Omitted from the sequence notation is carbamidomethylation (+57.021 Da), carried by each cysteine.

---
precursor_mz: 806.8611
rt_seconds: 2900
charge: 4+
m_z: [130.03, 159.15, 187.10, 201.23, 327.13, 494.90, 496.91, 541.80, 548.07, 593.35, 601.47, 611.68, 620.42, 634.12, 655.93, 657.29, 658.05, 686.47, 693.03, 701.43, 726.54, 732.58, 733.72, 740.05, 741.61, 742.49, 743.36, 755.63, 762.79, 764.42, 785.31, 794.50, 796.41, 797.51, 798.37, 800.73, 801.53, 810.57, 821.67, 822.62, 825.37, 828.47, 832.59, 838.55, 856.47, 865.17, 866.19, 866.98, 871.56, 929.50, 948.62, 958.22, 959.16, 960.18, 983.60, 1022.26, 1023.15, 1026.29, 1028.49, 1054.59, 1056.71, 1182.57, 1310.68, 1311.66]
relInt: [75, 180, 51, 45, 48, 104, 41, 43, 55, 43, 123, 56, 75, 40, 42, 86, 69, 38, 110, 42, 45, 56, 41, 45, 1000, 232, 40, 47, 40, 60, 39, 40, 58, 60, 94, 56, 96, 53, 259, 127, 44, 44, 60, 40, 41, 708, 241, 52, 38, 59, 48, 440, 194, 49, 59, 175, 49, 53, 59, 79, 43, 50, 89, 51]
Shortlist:
- EAGEDHWSAAQGAWSCPAGAASRPESASAGPR (good, 90%)
Modified residues: only the fixed ones; Error: +0.8 ppm; Share of listed intensity explained: 52%; Bonds covered: 11 of 31; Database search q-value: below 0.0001; Protein match: Myosin light chain 3, related protein (TGME49_250840, S8EP93); Protein positions: 253-284; Residues whose order the peaks leave open: E1-A2, G3-W7, S8-A10, G12-A13, A18-A20, A21-R23, P24-R32
Fragment matches: 871.56 (y9); 593.35 (y12^2); 693.03 (y15^2); 741.61 (y16^2); 494.90 (y16^3); 821.67 (y17^2); 865.17 (y18^2); 958.22 (y19^2); 1022.26 (y21^2); 201.23 (b2); 825.37 (b7); 1054.59 (b10); 1182.57 (b11); 1310.68 (b13); 655.93 (b13^2); 159.15 (immonium W); 1311.66 (b13 iso1)

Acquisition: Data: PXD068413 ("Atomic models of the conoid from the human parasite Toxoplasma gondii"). Biological source: Toxoplasma gondii. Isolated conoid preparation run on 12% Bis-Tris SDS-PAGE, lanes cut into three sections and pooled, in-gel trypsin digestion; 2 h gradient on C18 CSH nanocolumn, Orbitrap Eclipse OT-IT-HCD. Peptides were generated by digestion with trypsin. These spectra were measured on Orbitrap Eclipse. Fragment masses are of low resolution, good to about 0.5 m/z.